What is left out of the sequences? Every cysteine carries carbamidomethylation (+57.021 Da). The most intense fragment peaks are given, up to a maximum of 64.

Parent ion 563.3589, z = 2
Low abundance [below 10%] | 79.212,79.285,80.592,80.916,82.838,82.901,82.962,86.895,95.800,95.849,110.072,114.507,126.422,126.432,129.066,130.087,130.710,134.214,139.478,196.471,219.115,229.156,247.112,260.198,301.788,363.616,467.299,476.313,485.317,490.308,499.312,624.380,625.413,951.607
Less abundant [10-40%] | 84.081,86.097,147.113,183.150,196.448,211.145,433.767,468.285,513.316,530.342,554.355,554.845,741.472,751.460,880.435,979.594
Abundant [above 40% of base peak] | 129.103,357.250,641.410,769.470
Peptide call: RSVGLKQPLK
Probability correct: 99%
Molecular formula: C50H92N16O13 | Calculated mass: 1124.7030 Da | Precursor mass error: +0.2 ppm | Share of listed intensity explained: 71% | Bonds covered: 5 of 9 | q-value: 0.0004 | From protein: Isoleucine--tRNA ligase, cytoplasmic (SMACR_07812, A0A8S8ZH26) | Position in protein: 836-845
Explained peaks: 84.08 is K-NH3 immonium | 86.10 is L/I immonium | 129.10 is y1-H2O | 130.09 is y1-NH3 | 147.11 is y1 | 183.15 is int(PL-CO) | 211.15 is int(PL) | 260.20 is y2 | 357.25 is y3 | 433.77 is b8 2+ | 467.30 is y4-H2O | 468.29 is y4-NH3 | 485.32 is a5 | 490.31 is b9 2+ | 513.32 is b5 | 554.36 is prec-H2O 2+ | 554.85 is prec-NH3 2+ | 624.38 is b6-NH3 | 641.41 is b6 | 741.47 is a7 | 751.46 is b7-H2O | 769.47 is b7 | 951.61 is y9-H2O

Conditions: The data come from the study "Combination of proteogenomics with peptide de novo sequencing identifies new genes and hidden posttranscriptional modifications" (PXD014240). Species: Sordaria macrospora. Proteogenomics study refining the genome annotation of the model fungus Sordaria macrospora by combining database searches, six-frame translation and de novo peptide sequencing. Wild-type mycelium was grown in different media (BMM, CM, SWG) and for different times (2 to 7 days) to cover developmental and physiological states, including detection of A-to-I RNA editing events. Sample details: strain: R19027 (wild type); genotype: wild type; genome: PRJNA391581; material: mycelium; time: 7 days; medium: BMM liquid medium; method: trypsin digestion, pH 8. The digestion used trypsin.